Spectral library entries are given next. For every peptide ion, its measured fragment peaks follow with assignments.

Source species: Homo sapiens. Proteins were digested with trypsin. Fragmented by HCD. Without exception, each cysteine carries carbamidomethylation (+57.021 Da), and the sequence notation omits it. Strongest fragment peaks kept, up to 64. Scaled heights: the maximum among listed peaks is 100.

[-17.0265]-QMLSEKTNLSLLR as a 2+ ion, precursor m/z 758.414
120.081 8
129.102 31
136.076 9
147.112 2
167.055 3
173.128 8 int(LS-CO)
175.119 30 y1
183.113 5 int(LS-H2O)
199.071 17 int(SE-H2O)
201.123 4 int(LS)
216.098 8 int(TN)
217.082 7 int(SE)
235.106 2
240.134 10
271.177 3 y2-NH3
288.200 7 y2
299.061 15
305.993 3
312.151 2
327.167 3
328.169 4 a3
356.164 20 b3
359.026 4
401.285 5 y3
411.207 3
415.034 4
425.186 25 b4-H2O
426.182 2
443.194 15 b4
460.745 3
472.799 18 y8²⁺
488.318 31 y4
517.285 8
528.317 5 y9-H2O²⁺
537.316 4 y9²⁺
537.819 7
554.229 8 b5-H2O
571.828 3 y10-H2O²⁺
572.329 3 y10-NH3²⁺
580.836 28 y10²⁺
601.401 12 y5
637.375 12 y11²⁺
645.294 4
710.383 3
715.447 38 y6
716.442 11
739.343 4
749.410 35 prec-H2O²⁺
749.904 41 prec-NH3²⁺
801.378 11 b7
816.493 100 y7
820.406 4
915.422 3 b8
927.562 3 y8-NH3
933.386 2
944.591 45 y8
1028.506 4 b9
1033.556 15
1073.626 22 y9
1134.615 7
1142.634 3 y10-H2O
1160.667 21 y10
1238.095 3
1323.706 3 b12-H2O
Est. probability: 99%

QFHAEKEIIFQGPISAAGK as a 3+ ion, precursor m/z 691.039
110.071 14 imm(H)
120.080 37 imm(F)
129.102 48 y1-H2O
143.117 14
147.112 13 y1
169.133 9
183.149 15
186.123 9 y2-H2O
199.180 9
200.139 18
204.134 19 y2
230.128 9
231.112 10
233.164 14
244.165 9
248.138 16 a2
258.123 13 b2-H2O
259.107 9 b2-NH3
266.113 11
275.171 26 y3
276.133 9 b2
322.192 10 y7²⁺
346.208 19 y4
351.201 13
355.197 9 int(GPIS)
396.165 18 b3-NH3
405.726 11 y9-H2O²⁺
413.192 11 b3
418.190 9
422.203 13
426.703 20 b7-H2O²⁺
433.239 59 y5
469.245 13
469.739 27
478.253 14
483.243 15 b8-H2O²⁺
483.739 13 b8-NH3²⁺
484.230 11 b4
497.271 9 int(PISAAG)
525.789 16
526.281 17
561.311 11
596.244 17 b5-NH3
613.272 14 b5
643.377 27 y7
700.398 100 y8
751.894 9
760.401 82
810.442 10 y9-H2O
811.430 37 y9-NH3
828.452 23 y9
834.385 11
835.375 14
845.453 26
852.397 13 b7-H2O
853.382 23 b7-NH3
870.408 14 b7
921.997 24
966.472 11 b8-NH3
975.523 44 y10
983.490 10 b8
1079.555 10 b9-NH3
1088.605 10 y11
1096.578 9 b9
Est. probability: 99%

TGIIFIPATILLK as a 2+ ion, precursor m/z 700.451
120.081 15 imm(F)
136.076 6
147.113 6 y1
155.127 4
159.076 14 b2
173.129 2
185.127 2
190.053 5
199.180 8 int(II-CO)
201.122 2
212.149 6
215.138 2 int(TI)
227.139 9
227.174 6 int(II)
233.165 11 int(IF-CO)
244.166 10 a3
252.135 4 int(PAT-H2O)
260.196 3 y2
261.159 24 int(IF)
270.145 6 int(PAT)
272.160 98 b3
279.080 3
284.196 2 int(GII)
329.221 3
340.223 3
357.249 12 a4
365.218 5
373.282 7 y3
374.202 4
374.249 5
378.255 3 y7²⁺
383.228 10 int(IPAT)
385.244 16 b4
391.239 4
401.217 5
419.229 15
434.794 3 y8²⁺
453.307 2
468.315 4
478.303 5
486.366 3 y4
487.290 5
496.312 14 int(PATIL)
504.318 12 a5
514.299 7 b5-H2O
532.313 22 b5
587.410 3 y5
591.385 2
609.396 12 int(PATILL)
611.334 2
617.407 5
625.367 4
627.391 2 b6-H2O
643.372 5
645.397 6 b6
672.415 4
738.457 4
755.502 100 y7
803.452 2
826.947 7
827.438 3
868.587 32 y8
1015.655 63 y9
1128.741 27 y10
Est. probability: 99%

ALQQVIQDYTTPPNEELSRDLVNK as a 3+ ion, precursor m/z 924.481
101.071 37 imm(Q)
120.081 14
129.102 14 y1-H2O
130.086 9 y1-NH3
136.076 11 imm(Y)
147.113 13 y1
157.134 28 a2
173.129 7 int(LS-CO)
175.119 8
185.129 26 b2
201.124 7 int(LS)
215.139 21
226.119 8
228.134 10 int(QV)
240.098 12
242.151 15 int(LQ)
244.092 8 int(QD)
256.166 12
257.124 27 int(QQ)
261.156 21 y2
313.187 30 b3
330.213 8
339.166 12
356.193 9 int(QQV)
370.207 10 int(LQQ)
389.169 14
398.204 7
412.254 7
441.246 30 b4
452.250 8
487.263 29
497.284 16
512.316 10 a5
522.305 7 b5-H2O
523.287 11 b5-NH3
540.315 38 b5
548.305 14
568.318 8
653.397 10 b6
747.391 15 y13-NH3²⁺
755.897 100 y13²⁺
806.421 17 y14²⁺
807.413 9
856.940 17 y15²⁺
857.099 8
857.435 21 y15²⁺ M+1
938.474 31 y16²⁺
995.995 22 y17²⁺
1039.492 7
1051.510 29 y18-NH3²⁺
1060.021 32 y18²⁺
1108.530 14
1116.564 48 y19²⁺
1166.088 15 y20²⁺
1179.549 10
1180.570 17
1221.603 9 y21-NH3²⁺
1230.122 11 y21²⁺
1293.621 11
1364.658 12
1413.710 8
1460.743 11
1478.711 8
1510.780 40 y13
Est. probability: 99%

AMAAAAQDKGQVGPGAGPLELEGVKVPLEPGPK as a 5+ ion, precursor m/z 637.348
115.088 6 int(AA-CO)
127.088 66 int(GP-CO)
129.103 26 y1-H2O
143.083 8 int(AA)
155.083 17 int(GP)
169.098 7
175.091 36 a2
183.150 14 int(PL-CO)
203.086 28 b2
211.146 8 int(PL)
212.104 6 int(GPG)
214.120 11 int(AAA)
226.120 9 int(PGA)
226.156 6 y2-H2O
229.102 5
243.135 6 int(LE)
244.167 10 y2
255.147 8
274.124 18 b3
283.142 10 int(GPGA)
285.158 10 int(GQV)
301.189 8 y3
317.167 4 a4
340.194 12
345.161 9 b4
369.216 6 y7²⁺
380.233 7 y4-H2O
384.263 6 int(GVKV)
398.243 100 y4
416.199 8 b5
487.236 6 b6
509.275 5 y5-H2O
524.791 6
527.286 4 y5
528.284 7
585.302 5
628.306 5
639.337 5 int(PLELEG)
656.342 5
681.908 6 y13²⁺
699.346 5
713.363 5
727.375 4
737.424 95 y7
746.432 6 y14²⁺
746.933 6 y14²⁺ M+1
751.404 4
784.396 5
802.975 5 y15²⁺
836.495 21 y8
841.425 7
851.503 10 y16²⁺
880.011 8 y17²⁺
880.513 11 y17²⁺ M+1
944.041 6 y19²⁺
964.592 16 y9
965.586 17
992.565 7 y20²⁺
997.516 4
1021.566 6
1022.589 5
1043.501 6 b11
1120.682 12 y11
1249.728 4 y12
Est. probability: 99%